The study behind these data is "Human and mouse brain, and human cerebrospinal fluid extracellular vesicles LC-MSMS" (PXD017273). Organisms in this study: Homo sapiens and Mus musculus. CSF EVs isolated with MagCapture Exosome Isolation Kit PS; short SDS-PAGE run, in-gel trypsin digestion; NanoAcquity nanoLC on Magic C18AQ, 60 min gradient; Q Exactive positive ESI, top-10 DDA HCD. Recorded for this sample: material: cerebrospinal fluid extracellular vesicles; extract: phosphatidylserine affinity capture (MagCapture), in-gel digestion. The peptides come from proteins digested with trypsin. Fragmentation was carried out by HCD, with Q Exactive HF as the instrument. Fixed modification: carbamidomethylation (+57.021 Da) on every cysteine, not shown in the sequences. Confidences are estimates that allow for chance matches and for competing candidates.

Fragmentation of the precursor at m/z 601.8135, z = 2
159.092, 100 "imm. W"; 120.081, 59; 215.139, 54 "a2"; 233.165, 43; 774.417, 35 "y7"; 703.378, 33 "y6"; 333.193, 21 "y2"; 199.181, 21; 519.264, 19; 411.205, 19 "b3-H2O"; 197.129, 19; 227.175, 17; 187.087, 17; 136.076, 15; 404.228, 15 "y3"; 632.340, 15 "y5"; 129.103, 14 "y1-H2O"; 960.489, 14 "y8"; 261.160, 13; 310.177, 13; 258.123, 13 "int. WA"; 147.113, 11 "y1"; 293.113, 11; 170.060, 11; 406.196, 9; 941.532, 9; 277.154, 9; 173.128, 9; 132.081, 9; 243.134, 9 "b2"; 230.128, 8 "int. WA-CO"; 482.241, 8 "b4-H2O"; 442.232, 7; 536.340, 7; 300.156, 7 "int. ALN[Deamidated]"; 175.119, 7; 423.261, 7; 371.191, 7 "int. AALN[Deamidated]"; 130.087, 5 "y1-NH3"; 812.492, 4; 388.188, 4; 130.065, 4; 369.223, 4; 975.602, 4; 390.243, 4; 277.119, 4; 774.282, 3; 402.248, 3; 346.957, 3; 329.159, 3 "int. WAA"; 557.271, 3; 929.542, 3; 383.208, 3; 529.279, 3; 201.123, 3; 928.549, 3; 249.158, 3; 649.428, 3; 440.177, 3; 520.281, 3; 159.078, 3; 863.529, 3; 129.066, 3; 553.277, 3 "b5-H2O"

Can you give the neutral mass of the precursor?
1201.612 Da = 2 × (m/z − 1.00728).

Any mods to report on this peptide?
Yes, it has deamidation on N7.

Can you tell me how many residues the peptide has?
10 amino acid residues.

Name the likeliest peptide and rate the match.
ELWAALN[Deamidated]AWK - 99%

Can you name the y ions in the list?
y1, y2, y3, y5, y6, y7 and y8.

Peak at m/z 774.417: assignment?
Identity of m/z 774.417: y7 - the last 7 residues (AALNAWK), charge 1+.

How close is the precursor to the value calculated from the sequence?
Calculated m/z: 601.8139; error: -0.6 ppm.

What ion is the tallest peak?
The identity of the m/z 159.092 peak is imm. W: the immonium ion of tryptophan.